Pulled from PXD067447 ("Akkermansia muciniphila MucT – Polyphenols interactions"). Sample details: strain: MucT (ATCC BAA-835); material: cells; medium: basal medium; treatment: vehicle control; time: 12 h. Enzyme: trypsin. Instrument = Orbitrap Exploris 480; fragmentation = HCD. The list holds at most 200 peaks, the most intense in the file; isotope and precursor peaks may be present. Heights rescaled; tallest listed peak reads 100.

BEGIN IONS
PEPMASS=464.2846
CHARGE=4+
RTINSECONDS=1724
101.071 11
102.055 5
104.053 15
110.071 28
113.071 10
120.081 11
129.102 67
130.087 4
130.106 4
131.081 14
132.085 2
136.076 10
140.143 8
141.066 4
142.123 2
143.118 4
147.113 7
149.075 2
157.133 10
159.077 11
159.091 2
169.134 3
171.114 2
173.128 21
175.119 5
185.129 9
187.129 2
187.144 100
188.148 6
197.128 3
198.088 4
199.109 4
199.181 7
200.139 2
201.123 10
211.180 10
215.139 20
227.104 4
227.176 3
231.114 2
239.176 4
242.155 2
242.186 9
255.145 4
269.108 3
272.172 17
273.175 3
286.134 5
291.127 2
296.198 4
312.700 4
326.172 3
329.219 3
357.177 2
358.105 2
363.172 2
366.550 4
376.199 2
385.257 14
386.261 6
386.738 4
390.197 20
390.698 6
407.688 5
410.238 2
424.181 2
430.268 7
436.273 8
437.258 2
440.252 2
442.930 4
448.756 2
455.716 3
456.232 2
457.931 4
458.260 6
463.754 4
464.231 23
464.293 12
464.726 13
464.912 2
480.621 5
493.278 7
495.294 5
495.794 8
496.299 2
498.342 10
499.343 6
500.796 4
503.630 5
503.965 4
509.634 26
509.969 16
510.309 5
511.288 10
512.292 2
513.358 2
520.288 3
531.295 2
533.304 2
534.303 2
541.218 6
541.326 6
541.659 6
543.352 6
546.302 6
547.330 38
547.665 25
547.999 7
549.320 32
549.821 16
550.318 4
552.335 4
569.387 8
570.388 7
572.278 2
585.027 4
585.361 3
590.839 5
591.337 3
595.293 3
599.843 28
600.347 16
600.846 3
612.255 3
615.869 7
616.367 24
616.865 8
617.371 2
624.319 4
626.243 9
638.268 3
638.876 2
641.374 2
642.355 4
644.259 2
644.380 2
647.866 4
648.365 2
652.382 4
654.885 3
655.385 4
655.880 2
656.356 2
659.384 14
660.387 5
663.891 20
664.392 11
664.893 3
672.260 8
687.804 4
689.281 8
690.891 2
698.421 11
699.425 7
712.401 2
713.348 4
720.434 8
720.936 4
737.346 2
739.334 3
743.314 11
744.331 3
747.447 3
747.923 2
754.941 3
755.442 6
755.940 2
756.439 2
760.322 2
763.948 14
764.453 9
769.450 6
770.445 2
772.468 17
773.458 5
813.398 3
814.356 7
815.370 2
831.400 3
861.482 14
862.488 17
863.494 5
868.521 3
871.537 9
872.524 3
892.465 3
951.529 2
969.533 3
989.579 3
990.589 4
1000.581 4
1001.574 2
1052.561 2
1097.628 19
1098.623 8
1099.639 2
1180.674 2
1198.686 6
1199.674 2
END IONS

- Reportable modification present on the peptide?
  No modifications to list.

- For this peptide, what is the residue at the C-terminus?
  K = lysine.

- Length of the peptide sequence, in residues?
  Residue count: 16.

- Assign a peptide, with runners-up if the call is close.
  TLLSLKTPEVIIRNEK [99%]

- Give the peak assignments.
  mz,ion
147.113,y1 +K
390.197,y3 +NE
546.302,y4 +R
659.384,y5 +I
772.468,y6 +I
386.738,y6++
871.537,y7 +V
436.273,y7++
1000.581,y8 +E
500.796,y8++
1097.628,y9 +P
549.320,y9++
366.550,y9+++
1198.686,y10 +T
599.843,y10++
663.891,y11++ +K
442.930,y11+++
720.434,y12++ +L
480.621,y12+++
763.948,y13++ +S
509.634,y13+++
547.330,y14+++ +L
585.027,y15+++ +L
215.139,b2 +TL
129.102,y1-H2O
130.087,y1-NH3
641.374,y5-H2O
642.355,y5-NH3
755.442,y6-NH3
1180.674,y10-H2O
590.839,y10-H2O++
654.885,y11-H2O++
655.385,y11-NH3++
754.941,y13-H2O++
868.521,y15-NH3++
197.128,b2-H2O
187.144,a2
171.114,int(TP-CO)
173.128,int(LS-CO)
199.109,int(TP)
199.181,int(LL-CO)
201.123,int(LS)
227.104,int(PE)
227.176,int(LL)
242.186,int(LK)
326.172,int(PEV)
329.219,int(SLK)
430.268,int(SLKT)
102.055,imm(E)
130.106,y1-H2O isotope
188.148,a2 isotope
509.969,y13+++ isotope
547.665,y14+++ isotope
547.999,y14+++ 2nd isotope
549.821,y9++ isotope
550.318,y9++ 2nd isotope
585.361,y15+++ isotope
591.337,y10-H2O++ isotope
600.347,y10++ isotope
600.846,y10++ 2nd isotope
660.387,y5 isotope
664.392,y11++ isotope
664.893,y11++ 2nd isotope
720.936,y12++ isotope
756.439,y6-NH3 isotope
764.453,y13++ isotope
1098.623,y9 isotope

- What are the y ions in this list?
  y1, y3, y4, y5, y6, y7, y8, y9, y10, y11, y12, y13, y14 and y15.

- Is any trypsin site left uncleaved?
  The number of missed sites is 2: after K6 and R13.

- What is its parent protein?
  DNA-directed RNA polymerase subunit beta' (rpoC, B2UQY1), residues 285 to 300.

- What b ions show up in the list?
  b2.